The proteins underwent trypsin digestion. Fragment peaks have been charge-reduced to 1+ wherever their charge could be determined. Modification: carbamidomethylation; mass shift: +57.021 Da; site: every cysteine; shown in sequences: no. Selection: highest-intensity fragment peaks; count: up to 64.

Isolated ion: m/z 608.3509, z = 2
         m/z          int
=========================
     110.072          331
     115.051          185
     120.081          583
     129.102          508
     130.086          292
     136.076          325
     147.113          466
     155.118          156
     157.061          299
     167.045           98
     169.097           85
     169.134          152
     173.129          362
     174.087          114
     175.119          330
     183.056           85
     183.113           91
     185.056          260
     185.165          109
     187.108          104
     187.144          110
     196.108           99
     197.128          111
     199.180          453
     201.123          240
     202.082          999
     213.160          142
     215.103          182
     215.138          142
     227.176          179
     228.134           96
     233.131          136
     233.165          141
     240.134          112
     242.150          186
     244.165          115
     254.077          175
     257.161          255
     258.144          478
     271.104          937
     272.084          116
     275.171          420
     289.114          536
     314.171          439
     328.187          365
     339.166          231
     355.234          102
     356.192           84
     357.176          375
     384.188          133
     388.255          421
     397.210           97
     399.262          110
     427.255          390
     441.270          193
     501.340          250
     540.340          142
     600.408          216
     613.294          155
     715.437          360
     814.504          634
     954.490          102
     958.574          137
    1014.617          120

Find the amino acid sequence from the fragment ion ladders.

The precursor ion (m/z 608.3509, charge 2+) has a neutral mass of 1214.687 Da.

y series, C-terminal residue first, counted from water plus a proton (19.018):
y1 147.113: +128.095 = K
y2 275.171: +128.058 = Q
y3 388.255: +113.084 = L/I
y4 501.340: +113.085 = L/I
y5 600.408: +99.068 = V
y6 715.437: +115.029 = D
y7 814.504: +99.067 = V
y9 1014.617: +200.113 = perhaps L/I + S, or T + V (order unknown)
The whole peptide (MH+) lies 201.08 above the last y ion, matching perhaps N + S (order unknown)

Here is the b series, read from the N-terminus and starting from a proton (1.007):
b2 202.082: +201.075 = perhaps N + S (order unknown)
b3 289.114: +87.032 = S

Given the precursor mass, the b ion at 289.114 and the y ion at 814.504 break bonds that are 113.08 apart: L/I

Partial sequence: [201.075 Da]SLVDVLLQK. I and L are not distinguished.

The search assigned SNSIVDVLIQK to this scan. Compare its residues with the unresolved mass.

The gap of 201.075 is SN, calculated 201.075.
Its calculated mass is 1214.687 Da, and the precursor gives 1214.687.

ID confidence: confident, 99%
Fragment ions:
129.102	y1-H2O
130.086	y1-NH3
147.113	y1
173.129	internal SI-CO
174.087	a2
183.113	internal SI-H2O
185.056	b2-NH3
185.165	internal IV-CO
187.108	internal VD-CO
199.180	internal LI-CO
201.123	internal SI
202.082	b2
213.160	internal IV
215.103	internal VD
227.176	internal LI
242.150	internal IQ
257.161	y2-H2O
258.144	y2-NH3
271.104	b3-H2O
275.171	y2
289.114	b3
314.171	internal VDV
328.187	internal IVD
355.234	internal LIQ
384.188	b4-H2O
388.255	y3
427.255	internal IVDV
441.270	internal DVLI
501.340	y4
600.408	y5
715.437	y6
814.504	y7
1014.617	y9